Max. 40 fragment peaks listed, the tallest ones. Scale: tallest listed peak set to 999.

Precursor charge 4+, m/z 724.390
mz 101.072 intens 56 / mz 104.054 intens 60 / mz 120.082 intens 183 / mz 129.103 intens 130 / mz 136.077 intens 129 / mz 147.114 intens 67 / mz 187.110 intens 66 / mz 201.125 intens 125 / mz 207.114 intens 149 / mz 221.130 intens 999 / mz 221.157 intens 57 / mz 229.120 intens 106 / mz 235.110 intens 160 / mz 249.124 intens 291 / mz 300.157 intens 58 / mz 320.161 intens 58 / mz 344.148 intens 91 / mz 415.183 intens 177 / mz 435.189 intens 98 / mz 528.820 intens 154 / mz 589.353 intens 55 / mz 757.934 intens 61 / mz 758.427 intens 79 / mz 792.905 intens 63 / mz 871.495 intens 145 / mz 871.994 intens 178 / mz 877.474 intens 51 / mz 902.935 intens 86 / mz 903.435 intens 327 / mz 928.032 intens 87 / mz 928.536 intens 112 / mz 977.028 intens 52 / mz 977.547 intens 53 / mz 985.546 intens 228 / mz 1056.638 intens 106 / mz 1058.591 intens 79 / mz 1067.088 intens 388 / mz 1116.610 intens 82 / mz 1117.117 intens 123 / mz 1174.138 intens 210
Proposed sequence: TFADIDVYDINLNTKDPEKIIETVK 0.99
Modified residues: none
Molecular formula: C130H208N30O44
Theoretical neutral mass: 2893.4961 Da
From protein: Malate dehydrogenase (C3Y92_04735, A0A4P6HIF0)
Residues the ladder does not order: T1-F2, N11-L12, N13-D16, P17-I20, I21-V24
What each peak is:
mz 101.072 intens 56 [?] / mz 104.054 intens 60 [?] / mz 120.082 intens 183 [Imm-F] / mz 129.103 intens 130 [y1-18] / mz 136.077 intens 129 [Imm-Y] / mz 147.114 intens 67 [y1] / mz 187.110 intens 66 [?] / mz 201.125 intens 125 [int TV] / mz 207.114 intens 149 [?] / mz 221.130 intens 999 [a2] / mz 221.157 intens 57 [?] / mz 229.120 intens 106 [int DI] / mz 235.110 intens 160 [?] / mz 249.124 intens 291 [b2] / mz 300.157 intens 58 [int ADI] / mz 320.161 intens 58 [b3] / mz 344.148 intens 91 [int DID] / mz 415.183 intens 177 [int ADID] / mz 435.189 intens 98 [b4] / mz 528.820 intens 154 [y9^2] / mz 589.353 intens 55 [y5] / mz 757.934 intens 61 [y13^2] / mz 758.427 intens 79 [?] / mz 792.905 intens 63 [?] / mz 871.495 intens 145 [y15^2] / mz 871.994 intens 178 [y15^2 isotope] / mz 877.474 intens 51 [?] / mz 902.935 intens 86 [?] / mz 903.435 intens 327 [?] / mz 928.032 intens 87 [y16^2] / mz 928.536 intens 112 [y16^2 isotope] / mz 977.028 intens 52 [y17-17^2] / mz 977.547 intens 53 [?] / mz 985.546 intens 228 [y17^2] / mz 1056.638 intens 106 [y9] / mz 1058.591 intens 79 [?] / mz 1067.088 intens 388 [y18^2] / mz 1116.610 intens 82 [y19^2] / mz 1117.117 intens 123 [y19^2 isotope] / mz 1174.138 intens 210 [y20^2]

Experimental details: Sample details: material: cells; genotype: wild type; treatment: electron donor: methanol; dose: 20 mM; medium: sulfate basal medium with cobalt and vitamin B12; time: mid-exponential phase. The protease here was trypsin. Instrument: Orbitrap Exploris 480, HCD.